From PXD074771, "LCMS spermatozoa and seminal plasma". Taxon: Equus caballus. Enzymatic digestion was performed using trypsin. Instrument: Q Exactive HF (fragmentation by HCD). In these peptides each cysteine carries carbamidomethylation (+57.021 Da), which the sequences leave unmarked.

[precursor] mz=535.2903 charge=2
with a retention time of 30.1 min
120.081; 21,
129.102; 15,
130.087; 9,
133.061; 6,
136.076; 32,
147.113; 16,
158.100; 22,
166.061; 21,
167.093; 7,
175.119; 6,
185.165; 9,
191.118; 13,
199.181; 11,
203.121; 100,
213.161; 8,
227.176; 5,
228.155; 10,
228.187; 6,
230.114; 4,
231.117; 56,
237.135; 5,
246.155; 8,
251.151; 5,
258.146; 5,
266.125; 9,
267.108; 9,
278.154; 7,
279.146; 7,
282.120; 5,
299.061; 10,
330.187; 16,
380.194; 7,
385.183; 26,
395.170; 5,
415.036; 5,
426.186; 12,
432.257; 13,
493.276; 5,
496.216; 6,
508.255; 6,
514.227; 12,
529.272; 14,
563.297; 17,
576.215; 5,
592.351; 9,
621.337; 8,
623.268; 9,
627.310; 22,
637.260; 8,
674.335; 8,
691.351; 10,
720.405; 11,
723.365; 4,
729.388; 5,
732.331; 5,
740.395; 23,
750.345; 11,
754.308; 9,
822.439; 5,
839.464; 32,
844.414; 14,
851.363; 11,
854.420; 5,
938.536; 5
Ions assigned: y3 +HQT (385.183) | y4 +E (514.227) | y5 +L (627.310) | y6 +L (740.395) | y7 +V (839.464) | y8 +V (938.536) | b2 +MV (231.117) | b3 +V (330.187) | y2-H2O (230.114) | y4-H2O (496.216) | y6-NH3 (723.365) | a2 (203.121) | internal-LEH (380.194) | internal-EHQ (395.170) | internal-LLEH (493.276) | internal-LEHQ (508.255)
Best candidate: MVVLLEHQT 99%
Mods: none
Theoretical neutral mass: 1068.5638 Da
Bond coverage: 6 of 8
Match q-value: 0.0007
Taxon: Equus caballus
Measured neutral mass: 1068.566 Da
Specificity: one end was not made by the enzyme